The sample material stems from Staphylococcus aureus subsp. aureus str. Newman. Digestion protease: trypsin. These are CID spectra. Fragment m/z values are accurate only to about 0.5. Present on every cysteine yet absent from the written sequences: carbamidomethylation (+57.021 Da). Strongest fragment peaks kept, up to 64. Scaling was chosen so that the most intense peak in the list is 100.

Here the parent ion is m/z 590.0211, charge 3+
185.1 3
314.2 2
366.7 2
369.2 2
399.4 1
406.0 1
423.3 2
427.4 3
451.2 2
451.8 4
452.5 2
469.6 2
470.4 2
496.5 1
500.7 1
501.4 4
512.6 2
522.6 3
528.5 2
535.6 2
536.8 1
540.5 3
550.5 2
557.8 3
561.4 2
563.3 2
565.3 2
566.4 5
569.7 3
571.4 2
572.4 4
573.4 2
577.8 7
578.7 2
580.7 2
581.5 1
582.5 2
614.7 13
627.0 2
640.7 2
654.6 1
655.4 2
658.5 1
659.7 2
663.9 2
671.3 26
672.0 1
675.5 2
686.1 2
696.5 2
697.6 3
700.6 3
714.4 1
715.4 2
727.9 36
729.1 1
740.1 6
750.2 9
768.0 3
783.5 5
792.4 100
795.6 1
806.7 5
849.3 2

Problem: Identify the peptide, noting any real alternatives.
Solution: ALEILNLVGLPNAEK[Label:13C(6)15N(2)]R[Label:13C(6)15N(4)]
ID confidence: confident, 99%

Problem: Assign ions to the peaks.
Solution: 792.4 (y14++ or b15++), 727.9 (y13++), 671.3 (y12++), 614.7 (y11++), 501.4 (y9++), 451.8 (y8++), 427.4 (b4), 540.5 (b5), 314.2 (b3)

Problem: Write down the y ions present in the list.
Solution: y8, y9, y11, y12 and y13.

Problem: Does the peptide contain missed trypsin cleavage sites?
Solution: It has none.